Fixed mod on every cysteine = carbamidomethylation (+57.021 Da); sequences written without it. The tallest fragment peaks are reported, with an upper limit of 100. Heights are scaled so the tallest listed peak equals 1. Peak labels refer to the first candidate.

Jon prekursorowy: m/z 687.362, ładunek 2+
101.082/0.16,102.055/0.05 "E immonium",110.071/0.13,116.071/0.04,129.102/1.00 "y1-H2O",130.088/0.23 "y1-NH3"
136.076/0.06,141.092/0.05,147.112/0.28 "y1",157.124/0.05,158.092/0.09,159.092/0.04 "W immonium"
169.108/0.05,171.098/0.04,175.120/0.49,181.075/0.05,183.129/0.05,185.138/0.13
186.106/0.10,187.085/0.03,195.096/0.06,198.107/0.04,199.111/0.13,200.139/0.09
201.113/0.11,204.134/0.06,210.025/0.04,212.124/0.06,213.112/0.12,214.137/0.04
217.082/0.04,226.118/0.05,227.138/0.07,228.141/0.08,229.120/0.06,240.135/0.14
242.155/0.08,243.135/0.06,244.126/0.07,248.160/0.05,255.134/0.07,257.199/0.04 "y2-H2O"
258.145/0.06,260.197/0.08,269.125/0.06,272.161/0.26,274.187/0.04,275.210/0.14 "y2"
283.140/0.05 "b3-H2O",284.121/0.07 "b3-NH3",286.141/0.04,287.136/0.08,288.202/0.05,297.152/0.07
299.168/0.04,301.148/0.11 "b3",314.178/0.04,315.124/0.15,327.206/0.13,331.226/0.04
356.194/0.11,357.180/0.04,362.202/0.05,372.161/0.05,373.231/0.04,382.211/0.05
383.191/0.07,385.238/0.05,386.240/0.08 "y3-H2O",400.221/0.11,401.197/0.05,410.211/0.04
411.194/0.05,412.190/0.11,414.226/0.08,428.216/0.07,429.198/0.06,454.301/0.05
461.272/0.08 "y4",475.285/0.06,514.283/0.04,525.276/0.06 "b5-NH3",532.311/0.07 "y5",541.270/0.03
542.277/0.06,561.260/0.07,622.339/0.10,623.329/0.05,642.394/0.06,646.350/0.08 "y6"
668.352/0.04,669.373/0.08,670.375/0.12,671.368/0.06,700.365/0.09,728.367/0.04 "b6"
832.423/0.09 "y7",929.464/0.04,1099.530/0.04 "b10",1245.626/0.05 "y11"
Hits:
1) KGDLQWNAGEKK [0.99]
Modified residues: none
Elemental formula: C60H96N18O19
Theoretical neutral mass: 1372.7099 Da
Protein match: Clathrin coat assembly protein AP180 (Snap91, Q61548)
Measured neutral mass: 1372.709 Da
Stretches of unproven order: G2-D3, L4-Q5, G9-E10

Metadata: The sample was obtained from Mus musculus. Sample conditions: strain: C57BL/6J; material: retina; extract: global proteome (no glycan enrichment). The protease here was trypsin. The mass spectrometer was LTQ Orbitrap Velos.